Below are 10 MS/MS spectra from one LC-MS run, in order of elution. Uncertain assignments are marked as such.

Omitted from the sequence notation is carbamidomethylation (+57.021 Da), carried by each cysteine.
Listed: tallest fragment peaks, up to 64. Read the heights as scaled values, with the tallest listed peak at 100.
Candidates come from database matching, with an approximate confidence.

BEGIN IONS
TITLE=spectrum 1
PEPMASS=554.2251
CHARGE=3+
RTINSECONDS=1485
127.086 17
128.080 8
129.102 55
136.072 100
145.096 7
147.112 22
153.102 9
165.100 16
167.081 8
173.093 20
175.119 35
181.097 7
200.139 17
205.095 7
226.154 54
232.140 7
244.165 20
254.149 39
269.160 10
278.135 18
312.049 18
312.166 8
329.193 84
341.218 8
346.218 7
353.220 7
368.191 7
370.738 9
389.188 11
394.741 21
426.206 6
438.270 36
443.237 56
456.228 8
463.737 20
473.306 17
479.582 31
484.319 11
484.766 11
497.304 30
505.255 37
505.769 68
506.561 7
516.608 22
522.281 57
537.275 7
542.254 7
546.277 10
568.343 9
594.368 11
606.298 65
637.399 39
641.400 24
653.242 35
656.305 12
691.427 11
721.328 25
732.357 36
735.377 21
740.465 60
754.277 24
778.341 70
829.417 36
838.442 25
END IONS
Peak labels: 175.119 = y1+ +R, 232.140 = y2+ +G, 329.193 = y3+ +P, 165.100 = y3++, 443.237 = y4+ +N, 606.298 = y5+ +Y, 721.328 = y6+ +D, 778.341 = y7+ +G, 200.139 = b2+ +KA, 754.277 = b7+, 312.166 = y3-NH3+, 426.206 = y4-NH3+, 269.160 = b3-H3PO4+, 542.254 = b6-H3PO4+, 656.305 = b7-H3PO4+
Candidate: KAS[Phospho]GSENEGDYNPGR, tentative / KASGS[Phospho]ENEGDYNPGR, tentative

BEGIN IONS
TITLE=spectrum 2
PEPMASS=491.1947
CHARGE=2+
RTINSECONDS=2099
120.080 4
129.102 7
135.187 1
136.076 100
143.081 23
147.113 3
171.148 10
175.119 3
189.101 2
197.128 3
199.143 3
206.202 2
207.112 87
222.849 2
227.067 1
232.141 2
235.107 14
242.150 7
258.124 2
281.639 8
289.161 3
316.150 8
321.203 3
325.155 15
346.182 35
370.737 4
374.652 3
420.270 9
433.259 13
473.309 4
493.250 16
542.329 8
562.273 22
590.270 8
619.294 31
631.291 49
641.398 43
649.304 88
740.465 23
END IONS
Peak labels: 175.119 = y1+ +R, 232.141 = y2+ +G, 289.161 = y3+ +G, 346.182 = y4+ +G, 493.250 = y5+ +F, 235.107 = b2+ +AY, 562.273 = y6-H3PO4+, 281.639 = y6-H3PO4++, 649.304 = y7-H3PO4+, 325.155 = y7-H3PO4++, 207.112 = a2+, 120.080 = immonium F, 136.076 = immonium Y
Candidate: AYSS[Phospho]FGGGR, confident
Modifications: phosphorylation on S4
Error: -0.5 ppm
Cleavages seen: 6 of 8
Order not fixed by the main ion series: A1-Y2, S3-S4

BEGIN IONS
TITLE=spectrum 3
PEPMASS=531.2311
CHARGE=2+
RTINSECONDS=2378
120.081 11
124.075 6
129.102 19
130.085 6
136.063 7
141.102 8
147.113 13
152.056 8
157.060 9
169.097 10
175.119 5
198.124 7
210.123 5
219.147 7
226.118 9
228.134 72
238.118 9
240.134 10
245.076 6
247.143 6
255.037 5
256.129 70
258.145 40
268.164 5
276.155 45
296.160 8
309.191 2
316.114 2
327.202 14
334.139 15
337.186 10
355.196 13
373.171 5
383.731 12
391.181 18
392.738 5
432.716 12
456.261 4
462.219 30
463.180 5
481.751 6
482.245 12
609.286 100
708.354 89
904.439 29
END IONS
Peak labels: 147.113 = y1+ +K, 276.155 = y2+ +E, 391.181 = y3+ +D, 462.219 = y4+ +A, 609.286 = y5+ +F, 708.354 = y6+ +V, 255.037 = b2+ +SS[Phospho], 129.102 = y1-H2O+, 130.085 = y1-NH3+, 258.145 = y2-H2O+, 373.171 = y3-H2O+, 157.060 = b2-H3PO4+, 256.129 = b3-H3PO4+, 355.196 = b4-H3PO4+, 482.245 = parent-H3PO4++, 219.147 = int(VF-CO), 245.076 = int(DE), 247.143 = int(VF), 316.114 = int(ADE), 334.139 = int(FAD), 463.180 = int(FADE), 120.081 = immonium F
Candidate: SS[Phospho]VVFADEK, leaning / S[Phospho]SVVFADEK, doubtful

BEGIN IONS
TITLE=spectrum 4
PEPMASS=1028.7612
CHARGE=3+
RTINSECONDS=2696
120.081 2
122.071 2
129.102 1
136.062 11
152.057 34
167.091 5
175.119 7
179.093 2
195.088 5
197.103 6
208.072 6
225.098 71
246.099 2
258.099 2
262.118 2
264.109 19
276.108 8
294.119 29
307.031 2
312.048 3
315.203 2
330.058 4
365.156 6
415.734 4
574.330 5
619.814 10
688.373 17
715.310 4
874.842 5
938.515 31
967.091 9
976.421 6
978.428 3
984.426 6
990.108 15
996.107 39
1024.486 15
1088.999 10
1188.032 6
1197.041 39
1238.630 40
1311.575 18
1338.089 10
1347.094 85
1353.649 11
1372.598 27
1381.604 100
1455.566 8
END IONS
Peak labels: 175.119 = y1+ +R, 574.330 = y5+, 688.373 = y6+ +N, 938.515 = y8+ +LH, 1238.630 = y12+, 619.814 = y12++, 1353.649 = y13+ +D, 1024.486 = y18++, 1088.999 = y19++ +E, 1197.041 = y21++ +SE, 1311.575 = y23++ +ND, 1347.094 = y24++ +A, 225.098 = b2+ +SH, 1188.032 = y21-H2O++, 1338.089 = y24-H2O++, 1381.604 = y25-H3PO4++, 294.119 = b3-H3PO4+, 365.156 = b4-H3PO4+, 874.842 = b15-H3PO4++, 197.103 = a2+, 996.107 = parent-H3PO4+++, 120.081 = immonium F
Candidate: SHS[Phospho]ANDSEEFFREDDGGADLHNATNLR, fairly confident
Modifications: phosphorylation on S3
Error: -0.8 ppm
Cleavages seen: 12 of 26
Order not fixed by the main ion series: S1-H2, N5-D6, S7-E8, F10-D14, G16-D19, L20-H21, A23-L26

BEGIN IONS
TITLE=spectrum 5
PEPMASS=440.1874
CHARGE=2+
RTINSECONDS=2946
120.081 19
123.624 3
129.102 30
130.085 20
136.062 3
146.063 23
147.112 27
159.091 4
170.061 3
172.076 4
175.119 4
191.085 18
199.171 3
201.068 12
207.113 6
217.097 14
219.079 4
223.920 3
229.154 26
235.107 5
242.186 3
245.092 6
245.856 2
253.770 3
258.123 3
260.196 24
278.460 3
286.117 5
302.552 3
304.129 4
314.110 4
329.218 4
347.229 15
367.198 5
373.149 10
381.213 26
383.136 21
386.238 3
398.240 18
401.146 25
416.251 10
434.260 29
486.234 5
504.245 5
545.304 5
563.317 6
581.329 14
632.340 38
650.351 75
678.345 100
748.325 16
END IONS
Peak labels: 147.112 = y1+ +K, 260.196 = y2+ +L, 347.229 = y3+ +S, 434.260 = y4+ +S, 581.329 = y5+ +F, 748.325 = y6+ +S[Phospho], 129.102 = y1-H2O+, 130.085 = y1-NH3+, 242.186 = y2-H2O+, 329.218 = y3-H2O+, 416.251 = y4-H2O+, 563.317 = y5-H2O+, 650.351 = y6-H3PO4+, 201.068 = b2-H3PO4+, 120.081 = immonium F
Candidate: MS[Phospho]FSSLK, confident
Modifications: phosphorylation on S2
Error: -0.7 ppm
Cleavages seen: 6 of 6
Order not fixed by the main ion series: none

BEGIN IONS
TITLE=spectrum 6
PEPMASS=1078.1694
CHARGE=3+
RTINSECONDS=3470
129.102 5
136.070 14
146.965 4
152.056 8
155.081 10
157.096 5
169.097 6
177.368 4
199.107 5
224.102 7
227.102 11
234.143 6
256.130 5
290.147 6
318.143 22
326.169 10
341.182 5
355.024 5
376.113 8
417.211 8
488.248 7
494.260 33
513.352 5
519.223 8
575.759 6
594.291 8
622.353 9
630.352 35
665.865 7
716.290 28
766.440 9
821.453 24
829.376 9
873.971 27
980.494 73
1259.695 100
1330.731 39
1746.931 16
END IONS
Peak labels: 234.143 = y2+ +SK, 199.107 = y3++ +Y, 494.260 = y4+ +P, 622.353 = y5+ +K, 821.453 = y7+ +AQ, 1259.695 = y11+, 630.352 = y11++, 1330.731 = y12+ +A, 665.865 = y12++, 1746.931 = y16+, 873.971 = y16++, 376.113 = b3+ +MED, 716.290 = b7+, 829.376 = b8+ +L, 129.102 = y1-H2O+, 155.081 = int(PG), 169.097 = int(AP), 227.102 = int(PE), 318.143 = int(PGY), 326.169 = int(PEV), 341.182 = int(PGSV), 417.211 = int(PGYV), 488.248 = int(PGYVA)
Candidate: MEDPGSVLSTACGT[Phospho]PGYVAPEVLAQKPYSK, tentative / MEDPGSVLS[Phospho]TACGTPGYVAPEVLAQKPYSK, doubtful / MEDPGSVLST[Phospho]ACGTPGYVAPEVLAQKPYSK, doubtful

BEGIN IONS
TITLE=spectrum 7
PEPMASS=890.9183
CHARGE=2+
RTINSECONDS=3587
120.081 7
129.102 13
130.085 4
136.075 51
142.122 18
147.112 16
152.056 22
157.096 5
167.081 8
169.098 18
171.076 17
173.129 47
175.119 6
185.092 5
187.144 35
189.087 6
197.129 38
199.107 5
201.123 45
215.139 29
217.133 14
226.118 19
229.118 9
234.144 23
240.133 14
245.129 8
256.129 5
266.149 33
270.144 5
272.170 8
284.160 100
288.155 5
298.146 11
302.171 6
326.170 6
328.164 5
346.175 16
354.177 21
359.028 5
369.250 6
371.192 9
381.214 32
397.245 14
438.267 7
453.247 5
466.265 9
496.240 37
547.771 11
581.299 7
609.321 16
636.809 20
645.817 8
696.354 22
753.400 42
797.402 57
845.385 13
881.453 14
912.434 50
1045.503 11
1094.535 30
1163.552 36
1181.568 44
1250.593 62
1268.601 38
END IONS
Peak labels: 147.112 = y1+ +K, 234.144 = y2+ +S, 381.214 = y3+ +F, 496.240 = y4+ +D, 609.321 = y5+ +L, 696.354 = y6+ +S, 797.402 = y7+ +T, 912.434 = y8+ +D, 215.139 = b2+ +IT, 302.171 = b3+ +S, 129.102 = y1-H2O+, 130.085 = y1-NH3+, 1094.535 = y10-H3PO4+, 547.771 = y10-H3PO4++, 1181.568 = y11-H3PO4+, 1268.601 = y12-H3PO4+, 197.129 = b2-H2O+, 284.160 = b3-H2O+, 397.245 = b4-H2O+, 187.144 = a2+, 171.076 = int(TS-H2O), 173.129 = int(SL-CO), 189.087 = int(TS), 201.123 = int(SL), 229.118 = int(LD), 270.144 = int(SLS-H2O), 288.155 = int(SLS), 120.081 = immonium F
Candidate: ITSLSSS[Phospho]LDTSLDFSK, fairly confident
Modifications: phosphorylation on S7
Error: +2.3 ppm
Cleavages seen: 10 of 15
Order not fixed by the main ion series: I1-T2, L4-L8

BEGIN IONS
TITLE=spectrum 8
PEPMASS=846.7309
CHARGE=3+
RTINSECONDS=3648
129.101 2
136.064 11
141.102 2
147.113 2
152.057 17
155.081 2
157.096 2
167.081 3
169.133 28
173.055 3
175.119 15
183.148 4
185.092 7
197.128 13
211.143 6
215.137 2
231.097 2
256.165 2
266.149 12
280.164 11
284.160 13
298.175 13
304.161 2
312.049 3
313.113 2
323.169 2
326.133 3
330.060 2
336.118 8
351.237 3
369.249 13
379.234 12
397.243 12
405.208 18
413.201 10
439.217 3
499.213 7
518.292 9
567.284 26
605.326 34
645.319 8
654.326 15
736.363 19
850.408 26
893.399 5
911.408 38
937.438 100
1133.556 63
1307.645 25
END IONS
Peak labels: 175.119 = y1+ +R, 304.161 = y2+ +E, 405.208 = y3+ +T, 518.292 = y4+ +I, 605.326 = y5+ +S, 736.363 = y6+ +M, 850.408 = y7+ +N, 937.438 = y8+ +S, 1133.556 = y10+ +PV, 567.284 = y10++, 211.143 = b2+ +LP, 298.175 = b3+ +S, 397.243 = b4+ +V, 280.164 = b3-H2O+, 379.234 = b4-H2O+, 1307.645 = b13-H3PO4+, 183.148 = a2+, 369.249 = a4+, 157.096 = int(PS-CO), 167.081 = int(PS-H2O), 169.133 = int(VP-CO), 185.092 = int(PS), 197.128 = int(VP), 215.137 = int(IT), 231.097 = int(TE), 266.149 = int(PSV-H2O), 284.160 = int(PSV), 413.201 = int(PTVD)
Candidate: LPSVPTVDSVS[Phospho]QDPVSNMSITER, tentative / LPSVPTVDS[Phospho]VSQDPVSNMSITER, doubtful / LPSVPT[Phospho]VDSVSQDPVSNMSITER, doubtful

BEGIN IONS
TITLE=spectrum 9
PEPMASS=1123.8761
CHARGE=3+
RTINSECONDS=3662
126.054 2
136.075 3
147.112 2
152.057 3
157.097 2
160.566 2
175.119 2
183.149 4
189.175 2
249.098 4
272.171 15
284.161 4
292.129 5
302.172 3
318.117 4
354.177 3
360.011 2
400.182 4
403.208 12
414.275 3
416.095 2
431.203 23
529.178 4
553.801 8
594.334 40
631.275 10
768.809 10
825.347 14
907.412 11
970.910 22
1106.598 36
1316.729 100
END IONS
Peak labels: 175.119 = y1+ +R, 272.171 = y2+ +P, 594.334 = y5+ +PPQ, 1106.598 = y10+, 553.801 = y10++, 1316.729 = y12+ +PL, 249.098 = b2+ +[Gln->pyro-Glu]-QH, 416.095 = b3+ +S[Phospho], 529.178 = b4+ +L, 768.809 = b15++, 825.347 = b16++ +L, 970.910 = b18++ +YQ, 318.117 = b3-H3PO4+, 431.203 = b4-H3PO4+, 292.129 = int(YQ), 400.182 = int(PSSQ), 136.075 = immonium Y
Candidate: [Gln->pyro-Glu]-QHS[Phospho]LPSSEHLGADGGLYQIPLPSSQIPPQPR, fairly confident
Modifications: cyclisation to pyroglutamate on the N-terminus and phosphorylation on S3
Error: -3.7 ppm
Cleavages seen: 11 of 30
Order not fixed by the main ion series: Q1-H2, P5-G15, Y17-Q18, P20-L21, P22-I26, P27-Q29

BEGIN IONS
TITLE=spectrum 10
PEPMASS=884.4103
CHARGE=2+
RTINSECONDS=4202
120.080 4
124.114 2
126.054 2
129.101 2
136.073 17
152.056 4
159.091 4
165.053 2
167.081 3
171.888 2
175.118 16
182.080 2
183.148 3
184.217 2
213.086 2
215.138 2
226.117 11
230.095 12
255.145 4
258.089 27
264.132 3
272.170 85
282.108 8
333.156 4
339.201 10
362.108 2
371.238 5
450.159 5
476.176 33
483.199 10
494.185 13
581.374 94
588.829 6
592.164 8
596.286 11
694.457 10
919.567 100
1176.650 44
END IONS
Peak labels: 175.118 = y1+ +R, 272.170 = y2+ +P, 371.238 = y3+ +V, 581.374 = y5+ +PL, 694.457 = y6+ +L, 919.567 = y8+ +PQ, 1176.650 = y10+ +PC, 588.829 = y10++, 213.086 = b2+ +[Gln->pyro-Glu]-QT, 592.164 = b5+ +S[Phospho]PD, 255.145 = y2-NH3+, 282.108 = b3-H3PO4+, 494.185 = b5-H3PO4+, 226.117 = int(PQ), 230.095 = int(PC-CO), 258.089 = int(PC), 339.201 = int(PQL), 483.199 = int(PCPQ), 596.286 = int(PCPQL)
Candidate: [Gln->pyro-Glu]-QTS[Phospho]PDPCPQLPLVPR, confident
Modifications: cyclisation to pyroglutamate on the N-terminus and phosphorylation on S3
Error: -0.1 ppm
Cleavages seen: 8 of 14
Order not fixed by the main ion series: Q1-T2, S3-D5, P6-C7, P8-Q9, P11-L12

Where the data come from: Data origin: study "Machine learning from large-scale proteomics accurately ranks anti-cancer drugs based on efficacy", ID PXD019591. organism=Homo sapiens. The sample: material: cancer cell line. Digestion: trypsin. Mass spectrometer used: Q Exactive Plus.